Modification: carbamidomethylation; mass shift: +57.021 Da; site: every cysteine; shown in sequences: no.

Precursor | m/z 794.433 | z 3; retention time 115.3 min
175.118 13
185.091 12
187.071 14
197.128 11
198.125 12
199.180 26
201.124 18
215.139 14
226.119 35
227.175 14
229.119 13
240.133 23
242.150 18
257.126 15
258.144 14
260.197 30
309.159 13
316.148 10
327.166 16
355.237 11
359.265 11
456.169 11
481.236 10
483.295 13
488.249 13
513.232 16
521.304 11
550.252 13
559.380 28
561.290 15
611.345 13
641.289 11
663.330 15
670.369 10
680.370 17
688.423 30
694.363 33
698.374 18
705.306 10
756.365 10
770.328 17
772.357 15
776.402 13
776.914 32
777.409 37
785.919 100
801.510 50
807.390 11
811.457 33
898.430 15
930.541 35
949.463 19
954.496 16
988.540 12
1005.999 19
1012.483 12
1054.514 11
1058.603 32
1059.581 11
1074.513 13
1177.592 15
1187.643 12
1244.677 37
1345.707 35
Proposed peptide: LLQQQSLPQTGEQELESLVLK
Confidence in the match: very strong
Runners-up: none close
Mods: none
Chemical formula: C104H177N27O36
Calculated mass: 2380.2850 Da
Bonds covered: 16 of 20
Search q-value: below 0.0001
Explained peaks: 187.071 GE internal; 198.125 PQ-CO internal; 199.180 a2+; 201.124 SL internal; 226.119 PQ internal; 227.175 b2+; 242.150 LQ internal; 257.126 QQ internal; 260.197 y2+; 327.166 PQT internal; 355.237 b3+; 359.265 y3+; 483.295 b4+; 513.232 PQTGE internal; 521.304 y9-NH3++; 559.380 y5+; 611.345 b5+; 641.289 PQTGEQ internal; 680.370 b6-H2O+; 688.423 y6+; 698.374 b6+; 776.914 y14-H2O++; 777.409 y14-NH3++; 785.919 y14++; 801.510 y7+; 811.457 b7+; 930.541 y8+; 1058.603 y9+; 1187.643 y10+; 1244.677 y11+; 1345.707 y12+

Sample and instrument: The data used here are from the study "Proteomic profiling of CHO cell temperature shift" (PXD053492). Material from Cricetulus griseus was analysed. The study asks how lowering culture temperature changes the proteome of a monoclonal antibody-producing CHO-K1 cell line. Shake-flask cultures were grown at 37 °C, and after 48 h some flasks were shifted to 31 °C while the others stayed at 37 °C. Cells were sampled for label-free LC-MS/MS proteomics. Sample details: strain: CHO-K1 (monoclonal antibody producing); material: cells; medium: SFM-II; treatment: temperature shift to 31 °C. The proteins were cleaved with trypsin. These are HCD spectra acquired on Orbitrap Eclipse.